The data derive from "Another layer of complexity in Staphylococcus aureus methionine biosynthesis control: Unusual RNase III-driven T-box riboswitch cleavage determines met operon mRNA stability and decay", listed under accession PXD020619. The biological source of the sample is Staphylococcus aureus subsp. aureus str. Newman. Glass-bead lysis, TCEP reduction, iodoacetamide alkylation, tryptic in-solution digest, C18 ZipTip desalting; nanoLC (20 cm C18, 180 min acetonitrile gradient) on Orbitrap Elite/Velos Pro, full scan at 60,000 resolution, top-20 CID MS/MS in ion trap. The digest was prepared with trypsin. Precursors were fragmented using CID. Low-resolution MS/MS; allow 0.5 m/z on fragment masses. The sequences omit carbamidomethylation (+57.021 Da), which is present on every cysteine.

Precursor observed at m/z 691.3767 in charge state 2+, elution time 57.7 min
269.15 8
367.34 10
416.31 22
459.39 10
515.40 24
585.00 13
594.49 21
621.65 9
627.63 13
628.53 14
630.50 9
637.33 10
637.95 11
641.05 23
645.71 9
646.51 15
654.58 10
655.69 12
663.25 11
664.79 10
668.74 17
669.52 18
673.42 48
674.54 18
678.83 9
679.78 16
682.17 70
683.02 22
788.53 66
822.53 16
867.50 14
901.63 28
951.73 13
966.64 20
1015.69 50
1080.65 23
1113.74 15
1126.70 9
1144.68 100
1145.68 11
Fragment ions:
y3 +GGK(+8) 269.15
y4 +F 416.31
y5 +V 515.40
y6 +I 628.53
y7 +C 788.53
y8 +I 901.63
y9 +N 1015.69
y10 +E 1144.68
y11²⁺ +K(+8) 641.05
b3 +TK(+8)E 367.34
b5 +NI 594.49
b7 +CI 867.50
b8 +V 966.64
b9 +F 1113.74
y10-H2O 1126.70
precursor-H2O²⁺ 682.17
y10 M+1 1145.68
Assignment: TK(+8)ENICIVFGGK(+8)
Conf.: 0.99
Modifications: a heavy SILAC label on K2 and a heavy SILAC label on K12
Chemical formula: C48[13C]12H100N12[15N]4O18S
Error: -1.3 ppm
Intensity explained: 60%
Cleavages seen: 9 of 11
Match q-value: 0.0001
Protein's organism: Staphylococcus aureus
Measured neutral mass: 1380.739 Da